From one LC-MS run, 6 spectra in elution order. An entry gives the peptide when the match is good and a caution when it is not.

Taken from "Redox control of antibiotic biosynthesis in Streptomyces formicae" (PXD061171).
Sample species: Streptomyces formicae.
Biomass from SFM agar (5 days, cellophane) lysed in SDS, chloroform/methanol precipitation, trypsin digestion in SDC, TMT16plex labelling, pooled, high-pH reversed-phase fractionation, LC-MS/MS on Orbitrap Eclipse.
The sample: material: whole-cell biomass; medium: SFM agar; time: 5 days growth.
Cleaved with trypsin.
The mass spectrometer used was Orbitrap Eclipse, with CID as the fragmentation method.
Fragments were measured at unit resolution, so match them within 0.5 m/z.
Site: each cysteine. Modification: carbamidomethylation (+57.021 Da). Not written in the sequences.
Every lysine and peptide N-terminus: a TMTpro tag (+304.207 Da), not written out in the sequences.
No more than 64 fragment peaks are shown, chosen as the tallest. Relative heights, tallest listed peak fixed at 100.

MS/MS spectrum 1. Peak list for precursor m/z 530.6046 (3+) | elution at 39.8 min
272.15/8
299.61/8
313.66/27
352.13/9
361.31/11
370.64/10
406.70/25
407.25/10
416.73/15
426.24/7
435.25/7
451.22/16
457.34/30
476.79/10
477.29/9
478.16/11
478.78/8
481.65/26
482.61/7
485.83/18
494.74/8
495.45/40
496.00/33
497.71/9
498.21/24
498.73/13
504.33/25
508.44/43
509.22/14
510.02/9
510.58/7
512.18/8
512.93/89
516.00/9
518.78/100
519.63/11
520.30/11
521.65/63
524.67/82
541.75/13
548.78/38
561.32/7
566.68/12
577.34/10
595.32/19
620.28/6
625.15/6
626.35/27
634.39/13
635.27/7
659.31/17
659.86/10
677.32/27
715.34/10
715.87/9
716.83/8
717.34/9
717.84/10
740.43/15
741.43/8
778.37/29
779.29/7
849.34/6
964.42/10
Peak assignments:
272.15  y2
620.28  y6
677.32  y7
778.37  y8
964.42  y9
626.35  b3
313.66  b3^2
406.70  b4^2
457.34  b5^2
485.83  b6^2
659.86  b10^2
524.67  precursor-H2O^3
779.29  y8 13C
Top candidate: SPHWTGSSSSPR (90%)
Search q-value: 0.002; Organism: Streptomyces formicae

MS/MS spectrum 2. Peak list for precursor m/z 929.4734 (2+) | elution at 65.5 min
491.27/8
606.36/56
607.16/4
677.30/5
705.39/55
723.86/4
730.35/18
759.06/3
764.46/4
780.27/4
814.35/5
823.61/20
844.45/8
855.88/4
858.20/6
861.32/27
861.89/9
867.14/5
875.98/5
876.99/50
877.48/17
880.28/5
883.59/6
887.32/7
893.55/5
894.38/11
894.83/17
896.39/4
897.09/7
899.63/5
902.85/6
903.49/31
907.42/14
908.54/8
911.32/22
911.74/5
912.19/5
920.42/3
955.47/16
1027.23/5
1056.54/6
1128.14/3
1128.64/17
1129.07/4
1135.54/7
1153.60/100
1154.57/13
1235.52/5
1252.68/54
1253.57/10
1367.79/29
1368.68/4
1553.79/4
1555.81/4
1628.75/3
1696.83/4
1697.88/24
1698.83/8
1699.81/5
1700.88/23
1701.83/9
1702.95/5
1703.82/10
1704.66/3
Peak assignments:
730.35  y8
955.47  y10
1056.54  y11
1153.60  y12
1252.68  y13
1367.79  y14
491.27  b1
606.36  b2
705.39  b3
903.49  b5
1128.64  b7
1555.81  b12
1135.54  y12-H2O
1154.57  y12 13C
1253.57  y13 13C
1368.68  y14 13C
Top candidate: WDVPTPQPSGGEAGR (99%)
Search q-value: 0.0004; Organism: Streptomyces formicae

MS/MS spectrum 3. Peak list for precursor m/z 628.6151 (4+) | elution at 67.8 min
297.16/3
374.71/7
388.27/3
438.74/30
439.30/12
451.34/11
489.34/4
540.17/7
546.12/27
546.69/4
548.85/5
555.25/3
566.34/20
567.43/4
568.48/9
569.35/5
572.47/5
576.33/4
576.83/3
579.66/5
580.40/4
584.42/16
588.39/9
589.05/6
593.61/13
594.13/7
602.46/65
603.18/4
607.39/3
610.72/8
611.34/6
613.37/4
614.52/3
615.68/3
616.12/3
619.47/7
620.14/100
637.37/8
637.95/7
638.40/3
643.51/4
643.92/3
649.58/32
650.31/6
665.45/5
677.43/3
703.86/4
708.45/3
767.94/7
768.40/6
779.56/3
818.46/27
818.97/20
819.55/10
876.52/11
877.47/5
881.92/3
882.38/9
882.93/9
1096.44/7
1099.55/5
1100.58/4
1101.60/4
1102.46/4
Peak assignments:
451.34  y1
566.34  y2
779.56  y4
876.52  y5
438.74  y5^2
589.05  y8^2
637.37  y9^2
620.14  b5^2
767.94  b8^2
818.46  b9^2
567.43  y2 13C
877.47  y5 13C
Top candidate: LCDLKPAQTPNVDK (99%)
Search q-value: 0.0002; Organism: Streptomyces formicae

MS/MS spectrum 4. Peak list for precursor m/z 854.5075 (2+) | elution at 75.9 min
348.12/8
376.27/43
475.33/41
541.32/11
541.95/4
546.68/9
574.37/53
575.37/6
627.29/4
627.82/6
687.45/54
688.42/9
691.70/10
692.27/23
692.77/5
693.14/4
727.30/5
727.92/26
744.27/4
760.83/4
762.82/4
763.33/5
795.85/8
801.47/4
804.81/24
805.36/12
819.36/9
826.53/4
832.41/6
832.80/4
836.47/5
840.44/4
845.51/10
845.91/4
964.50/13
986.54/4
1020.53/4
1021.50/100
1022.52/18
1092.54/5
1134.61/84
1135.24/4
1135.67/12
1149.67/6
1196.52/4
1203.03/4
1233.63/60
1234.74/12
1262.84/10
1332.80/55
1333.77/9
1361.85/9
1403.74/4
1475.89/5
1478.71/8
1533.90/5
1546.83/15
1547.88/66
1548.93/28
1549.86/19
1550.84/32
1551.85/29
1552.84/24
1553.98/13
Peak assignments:
964.50  y10
1021.50  y11
1134.61  y12
1233.63  y13
1332.80  y14
376.27  b1
475.33  b2
574.37  b3
801.47  b6
1092.54  b9
1149.67  b10
1262.84  b11
1361.85  b12
1533.90  b14
541.32  y5-H2O
832.41  y8-H2O
840.44  b7-H2O
348.12  a1
687.45  b4 or y7
845.51  precursor-H2O^2
575.37  b3 13C
1022.52  y11 13C
1234.74  y13 13C
1333.77  y14 13C
Top candidate: AVVIGGGYAGLVTAR (99%)
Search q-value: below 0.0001; Organism: Streptomyces formicae

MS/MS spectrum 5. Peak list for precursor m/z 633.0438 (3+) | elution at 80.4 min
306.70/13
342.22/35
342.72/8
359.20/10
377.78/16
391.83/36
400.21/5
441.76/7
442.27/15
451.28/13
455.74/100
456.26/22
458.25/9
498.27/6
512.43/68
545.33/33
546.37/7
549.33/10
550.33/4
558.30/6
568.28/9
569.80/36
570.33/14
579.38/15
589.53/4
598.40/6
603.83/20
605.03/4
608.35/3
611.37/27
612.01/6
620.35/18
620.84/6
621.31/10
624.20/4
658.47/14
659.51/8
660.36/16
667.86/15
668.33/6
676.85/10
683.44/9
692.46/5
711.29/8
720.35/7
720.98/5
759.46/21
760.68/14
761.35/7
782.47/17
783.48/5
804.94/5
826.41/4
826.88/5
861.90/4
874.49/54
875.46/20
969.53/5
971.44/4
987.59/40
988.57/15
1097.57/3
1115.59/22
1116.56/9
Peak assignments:
359.20  y3
458.25  y4
545.33  y5
658.47  y6
759.46  y7
874.49  y8
987.59  y9
1115.59  y10
558.30  y10^2
442.27  b1
306.70  b3^2
683.44  b4
782.47  b5
391.83  b5^2
455.74  b6^2
512.43  b7^2
569.80  b8^2
620.35  b9^2
676.85  b10^2
826.41  b13^2
969.53  y9-H2O
549.33  y10-H2O^2
611.37  b9-H2O^2
667.86  b10-H2O^2
342.22  b4^2 or y3-NH3
546.37  y5 13C
659.51  y6 13C
783.48  b5 13C
875.46  y8 13C
988.57  y9 13C
1116.56  y10 13C
Top candidate: HLGAVQLDTISVLAR (99%)
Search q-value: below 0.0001

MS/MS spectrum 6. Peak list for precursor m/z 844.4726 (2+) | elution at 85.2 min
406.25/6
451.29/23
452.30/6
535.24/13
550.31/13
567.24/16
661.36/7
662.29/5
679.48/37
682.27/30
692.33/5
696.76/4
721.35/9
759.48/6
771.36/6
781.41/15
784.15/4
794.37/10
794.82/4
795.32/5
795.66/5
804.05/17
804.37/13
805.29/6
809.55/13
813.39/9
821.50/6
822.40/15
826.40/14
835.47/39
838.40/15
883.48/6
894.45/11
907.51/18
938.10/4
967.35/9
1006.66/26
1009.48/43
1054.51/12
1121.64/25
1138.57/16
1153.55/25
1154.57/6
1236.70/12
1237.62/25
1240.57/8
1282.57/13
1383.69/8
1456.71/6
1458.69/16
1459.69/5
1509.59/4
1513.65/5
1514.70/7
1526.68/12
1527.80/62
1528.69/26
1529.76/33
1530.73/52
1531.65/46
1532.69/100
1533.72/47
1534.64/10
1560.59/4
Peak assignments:
451.29  y1
550.31  y2
679.48  y3
794.37  y4
907.51  y5
1006.66  y6
1121.64  y7
1236.70  y8
452.30  b1
567.24  b2
682.27  b3
781.41  b4
894.45  b5
1009.48  b6
1138.57  b7
1237.62  b8
661.36  y3-H2O
835.47  precursor-H2O^2
Top candidate: FDDVLDEVK (80%) / FDDVIDEVK (20%)
Leucine and isoleucine cannot be told apart here.